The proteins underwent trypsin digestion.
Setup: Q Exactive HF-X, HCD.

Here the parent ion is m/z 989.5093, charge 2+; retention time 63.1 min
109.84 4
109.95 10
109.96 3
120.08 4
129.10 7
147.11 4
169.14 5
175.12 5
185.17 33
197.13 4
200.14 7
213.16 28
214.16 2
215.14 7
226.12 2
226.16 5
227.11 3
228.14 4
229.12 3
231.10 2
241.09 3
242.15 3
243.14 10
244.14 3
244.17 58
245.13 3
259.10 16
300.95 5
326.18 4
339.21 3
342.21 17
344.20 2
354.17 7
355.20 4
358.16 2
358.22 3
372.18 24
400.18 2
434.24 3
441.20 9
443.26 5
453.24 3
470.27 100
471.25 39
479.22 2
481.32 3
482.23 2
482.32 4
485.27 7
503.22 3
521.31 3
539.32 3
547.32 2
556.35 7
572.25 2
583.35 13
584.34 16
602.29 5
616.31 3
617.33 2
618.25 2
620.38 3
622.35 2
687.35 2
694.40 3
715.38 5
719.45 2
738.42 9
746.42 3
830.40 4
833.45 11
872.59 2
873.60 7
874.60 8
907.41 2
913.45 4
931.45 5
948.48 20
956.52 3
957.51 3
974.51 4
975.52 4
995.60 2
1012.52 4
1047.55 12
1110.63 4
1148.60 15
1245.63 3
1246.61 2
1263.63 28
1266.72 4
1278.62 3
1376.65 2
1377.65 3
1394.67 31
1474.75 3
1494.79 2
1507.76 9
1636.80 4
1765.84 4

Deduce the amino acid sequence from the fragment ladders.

The precursor m/z of 989.5093 at charge 2+ translates to a neutral mass of 1977.004 Da.

y series, read from the C-terminus, beginning at water plus a proton (19.018):
y1 147.11: +128.09 = K
y2 244.17: +97.06 = P
y4 470.27: +226.10 = a gap, perhaps E + P
y5 583.35: +113.08 = L/I
y6 746.42: +163.07 = Y
y7 833.45: +87.03 = S
y8 948.48: +115.03 = D
y9 1047.55: +99.07 = V
y10 1148.60: +101.05 = T
y11 1263.63: +115.03 = D
y12 1394.67: +131.04 = M
y13 1507.76: +113.09 = L/I
y14 1636.80: +129.04 = E
y15 1765.84: +129.04 = E
End of the y ladder to MH+: 212.17 = a gap, perhaps L/I + V

b ladder (N-terminus first), start = proton (1.007):
b2 213.16: +212.15 = a gap, perhaps L/I + V
b3 342.21: +129.05 = E
b4 471.25: +129.04 = E
b5 584.34: +113.09 = L/I
b6 715.38: +131.04 = M
b7 830.40: +115.02 = D
b8 931.45: +101.05 = T

What the steps support is (212.15 Da)EELMDTVDSYL(226.10 Da)PK; they leave the rest open. Mass does not tell L from I, so L stands for either.

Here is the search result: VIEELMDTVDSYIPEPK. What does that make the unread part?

VI weighs 212.152, for the gap of 212.15.
PE weighs 226.095, for the gap of 226.10.
Whole peptide: calculated 1976.965 Da, measured 1977.004.

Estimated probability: 0.90
Fragment ions: 470.27 = y4 | 244.17 = y2 | 471.25 = b4 | 185.17 = a2 | 1394.67 = y12 | 1263.63 = y11 | 213.16 = b2 | 372.18 = int IEE | 948.48 = y8 | 342.21 = b3 | 259.10 = int EE | 584.34 = b5 | 1148.60 = y10 | 583.35 = y5 | 1047.55 = y9 | 833.45 = y7 | 243.14 = int IE | 1507.76 = y13 | 129.10 = y1-H2O | 215.14 = int IE-CO | 485.27 = int IEEL | 556.35 = a5 | 354.17 = int IEE-H2O | 226.16 = y2-H2O | 931.45 = b8 | 715.38 = b6 | 1636.80 = y14 | 1765.84 = y15 | 913.45 = b8-H2O | 355.20 = y3-H2O | 1012.52 = b9-H2O | 830.40 = b7 | 147.11 = y1 | 245.13 = int LM | 746.42 = y6 | 241.09 = int EE-H2O | 1377.65 = b12-H2O | 453.24 = b4-H2O | 1245.63 = y11-H2O | 503.22 = int EELM | 227.11 = int PE | 231.10 = int EE-CO | 1376.65 = y12-H2O | 479.22 = int DSYI | 1246.61 = y11-NH3